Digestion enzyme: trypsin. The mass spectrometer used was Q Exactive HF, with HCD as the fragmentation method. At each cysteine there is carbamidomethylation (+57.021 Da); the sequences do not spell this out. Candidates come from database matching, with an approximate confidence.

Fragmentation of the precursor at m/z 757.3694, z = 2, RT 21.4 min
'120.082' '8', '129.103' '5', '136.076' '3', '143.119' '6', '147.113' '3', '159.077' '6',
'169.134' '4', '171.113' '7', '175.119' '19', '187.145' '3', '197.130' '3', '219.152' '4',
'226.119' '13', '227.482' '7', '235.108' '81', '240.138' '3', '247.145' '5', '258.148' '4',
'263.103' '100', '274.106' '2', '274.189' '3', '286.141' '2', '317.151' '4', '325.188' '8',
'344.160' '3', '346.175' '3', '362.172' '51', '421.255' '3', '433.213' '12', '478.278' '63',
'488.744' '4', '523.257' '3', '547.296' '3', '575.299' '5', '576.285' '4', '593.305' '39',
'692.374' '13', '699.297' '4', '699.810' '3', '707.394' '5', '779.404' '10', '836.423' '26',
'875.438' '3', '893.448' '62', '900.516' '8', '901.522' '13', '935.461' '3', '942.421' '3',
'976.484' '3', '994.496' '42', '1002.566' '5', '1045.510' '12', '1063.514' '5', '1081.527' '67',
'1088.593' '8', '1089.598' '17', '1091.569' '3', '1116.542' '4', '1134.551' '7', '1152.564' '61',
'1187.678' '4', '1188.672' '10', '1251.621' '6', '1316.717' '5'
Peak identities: y1 175.119 | y2 274.189 | y3 421.255 | y4 478.278 | y5 593.305 | y6 692.374 | y7 779.404 | y8 836.423 | y9 893.448 | y10 994.496 | y11 1081.527 | y12 1152.564 | y13 1251.621 | b2 263.103 | b3 362.172 | b4 433.213 | y9-H2O 875.438 | y10-H2O 976.484 | y10-H2O 2+ 488.744 | y11-H2O 1063.514 | y12-H2O 1134.551 | b3-H2O 344.160 | a2 235.108 | int. VA-CO 143.119 | int. AS 159.077 | int. VA 171.113 | int. FV-CO 219.152 | int. FV 247.145 | F immonium 120.082
Leading candidate: DFVASTGGSVN(+0.98)GFVR
Certainty: 99%
Modifications: deamidation on N11
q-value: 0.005
Observed mass: 1512.724 Da
Order not fixed by the main ion series: D1-F2